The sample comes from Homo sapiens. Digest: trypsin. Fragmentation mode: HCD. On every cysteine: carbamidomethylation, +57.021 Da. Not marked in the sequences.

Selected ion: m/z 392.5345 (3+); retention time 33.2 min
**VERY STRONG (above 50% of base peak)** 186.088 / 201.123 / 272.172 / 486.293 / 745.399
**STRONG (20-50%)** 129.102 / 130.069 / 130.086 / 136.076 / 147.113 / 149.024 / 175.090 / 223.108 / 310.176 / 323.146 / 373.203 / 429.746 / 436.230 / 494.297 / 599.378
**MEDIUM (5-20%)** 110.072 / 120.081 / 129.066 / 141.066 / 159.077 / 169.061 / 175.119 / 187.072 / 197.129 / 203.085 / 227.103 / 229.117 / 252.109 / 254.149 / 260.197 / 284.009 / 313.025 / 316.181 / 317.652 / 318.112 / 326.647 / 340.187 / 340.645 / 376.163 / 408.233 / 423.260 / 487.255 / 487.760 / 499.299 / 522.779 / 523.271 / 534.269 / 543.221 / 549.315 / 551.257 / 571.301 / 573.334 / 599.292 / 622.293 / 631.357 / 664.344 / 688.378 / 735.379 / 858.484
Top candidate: MADIGGHAIYK
Certainty: 99%
Modifications: none
Molecular formula: C52H82N14O15S
Error: +1.0 ppm
Protein match: Polyphosphoinositide phosphatase (FIG4, Q92562)
Location: 116-126
Fragment assignments:
ion	m/z
immonium H	110.072
y1-H2O	129.102
y1-NH3	130.086
immonium Y	136.076
y1	147.113
a2	175.090
b2	203.085
internal-GGH	252.109
y2	310.176
y5++	316.181
b3	318.112
internal-GGHA	323.146
y7++	373.203
y3	423.260
y8++	429.746
y9++	487.255
y9++ isotope	487.760
y4	494.297
y10++	522.779
y5	631.357
y6	688.378
y7	745.399
y8	858.484